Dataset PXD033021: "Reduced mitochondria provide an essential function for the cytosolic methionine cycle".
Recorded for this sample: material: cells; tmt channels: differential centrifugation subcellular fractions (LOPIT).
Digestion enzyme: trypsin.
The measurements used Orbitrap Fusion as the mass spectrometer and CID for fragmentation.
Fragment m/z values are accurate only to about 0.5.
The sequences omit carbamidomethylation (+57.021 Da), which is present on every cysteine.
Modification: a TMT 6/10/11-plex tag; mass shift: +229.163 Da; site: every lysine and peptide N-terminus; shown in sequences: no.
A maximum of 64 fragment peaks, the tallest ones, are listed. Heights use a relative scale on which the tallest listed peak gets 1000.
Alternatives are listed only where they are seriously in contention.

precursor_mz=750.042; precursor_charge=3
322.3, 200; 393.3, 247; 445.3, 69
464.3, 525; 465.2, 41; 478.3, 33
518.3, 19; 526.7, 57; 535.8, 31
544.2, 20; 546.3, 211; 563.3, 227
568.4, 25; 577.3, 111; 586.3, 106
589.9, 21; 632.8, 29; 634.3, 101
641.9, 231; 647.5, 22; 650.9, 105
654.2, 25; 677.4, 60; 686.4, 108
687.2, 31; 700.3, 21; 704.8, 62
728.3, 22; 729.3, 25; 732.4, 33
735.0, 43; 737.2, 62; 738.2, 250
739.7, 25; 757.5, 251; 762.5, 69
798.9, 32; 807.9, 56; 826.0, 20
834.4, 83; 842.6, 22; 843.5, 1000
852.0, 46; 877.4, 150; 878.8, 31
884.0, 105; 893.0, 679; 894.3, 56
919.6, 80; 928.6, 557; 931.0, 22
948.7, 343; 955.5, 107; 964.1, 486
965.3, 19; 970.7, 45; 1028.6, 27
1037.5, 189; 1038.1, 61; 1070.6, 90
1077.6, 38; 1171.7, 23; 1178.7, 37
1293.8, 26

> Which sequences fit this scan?
SGATPNPTDTEADQAVAAFR (0.99)

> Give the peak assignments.
322.3 y2; 393.3 y3; 464.3 y4; 563.3 y5; 634.3 y6; 762.5 y7; 877.4 y8; 948.7 y9; 1077.6 y10; 1178.7 y11; 589.9 y11++; 647.5 y12++; 852.0 y16++; 445.3 b3; 546.3 b4; 757.5 b6; 955.5 b8; 1070.6 b9; 1171.7 b10; 586.3 b10++; 650.9 b11++; 686.4 b12++; 807.9 b14++; 843.5 b15++; 893.0 b16++; 928.6 b17++; 964.1 b18++; 1037.5 b19++; 577.3 b10-H2O++; 641.9 b11-H2O++; 677.4 b12-H2O++; 798.9 b14-H2O++; 834.4 b15-H2O++; 884.0 b16-H2O++; 919.6 b17-H2O++; 1028.6 b19-H2O++; 465.2 y4 iso1

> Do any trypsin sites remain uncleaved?
No.

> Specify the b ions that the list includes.
b3, b4, b6, b8, b9, b10, b11, b12, b14, b15, b16, b17, b18 and b19.